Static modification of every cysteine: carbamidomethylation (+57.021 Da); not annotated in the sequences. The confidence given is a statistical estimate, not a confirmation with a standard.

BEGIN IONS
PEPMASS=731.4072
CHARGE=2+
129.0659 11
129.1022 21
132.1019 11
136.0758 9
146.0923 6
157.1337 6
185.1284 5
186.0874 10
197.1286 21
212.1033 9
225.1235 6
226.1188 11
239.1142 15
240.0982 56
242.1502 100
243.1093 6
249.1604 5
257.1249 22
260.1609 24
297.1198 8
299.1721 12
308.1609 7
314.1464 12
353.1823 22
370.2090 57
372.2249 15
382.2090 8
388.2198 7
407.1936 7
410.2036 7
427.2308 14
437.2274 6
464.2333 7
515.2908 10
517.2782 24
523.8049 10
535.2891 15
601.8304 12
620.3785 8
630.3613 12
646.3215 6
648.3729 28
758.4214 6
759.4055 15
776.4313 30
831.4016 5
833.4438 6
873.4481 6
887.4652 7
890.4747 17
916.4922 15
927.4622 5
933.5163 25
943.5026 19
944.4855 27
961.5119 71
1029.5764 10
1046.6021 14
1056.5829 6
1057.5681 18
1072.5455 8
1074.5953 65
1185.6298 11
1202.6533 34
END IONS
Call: KDKYLQNAIQQL [99%]
Elemental formula: C65H108N18O20
Matched intensity: 73%
Backbone bonds with an ion: 9 of 11
Protein match: ATP synthase F(0) complex subunit B2, mitochondrial (asb-2, Q19126)
Position in protein: 287-298
Annotation:
132.1019 → y(1)
136.0758 → imm(Y)
157.1337 → internal AI-CO
185.1284 → internal AI
186.0874 → internal NA
226.1188 → b(2)-H2O
242.1502 → y(2)-H2O
243.1093 → internal QN
257.1249 → internal QQ
260.1609 → y(2)
299.1721 → internal NAI
314.1464 → internal QNA
370.2090 → y(3)-H2O
372.2249 → b(3)
388.2198 → y(3)
407.1936 → internal DKY
427.2308 → internal LQNA
437.2274 → b(7)-NH3++
517.2782 → b(4)-H2O
535.2891 → b(4)
601.8304 → b(10)++
620.3785 → a(5)
630.3613 → b(5)-H2O
648.3729 → b(5)
758.4214 → b(6)-H2O
759.4055 → b(6)-NH3
776.4313 → b(6)
873.4481 → b(7)-NH3
890.4747 → b(7)
933.5163 → a(8)
943.5026 → b(8)-H2O
944.4855 → b(8)-NH3
961.5119 → b(8)
1046.6021 → a(9)
1056.5829 → b(9)-H2O
1057.5681 → b(9)-NH3
1074.5953 → b(9)
1185.6298 → b(10)-NH3
1202.6533 → b(10)

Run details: The sample was prepared from Caenorhabditis elegans. Conditions of this sample: strain: syp-4::ha(ie29); gfp::cosa-1(meIs8); genotype: HA-tagged SYP-4, GFP-tagged COSA-1; material: meiotic nuclei from germline; time: young adult (48 hours after L1); medium: peptone-enriched nematode growth medium with E. coli OP50; treatment: bait: anti-HA antibody (SYP-4::HA); extract: anti-HA immunoprecipitation, in-gel digestion. Proteins were subjected to digestion with chymotrypsin.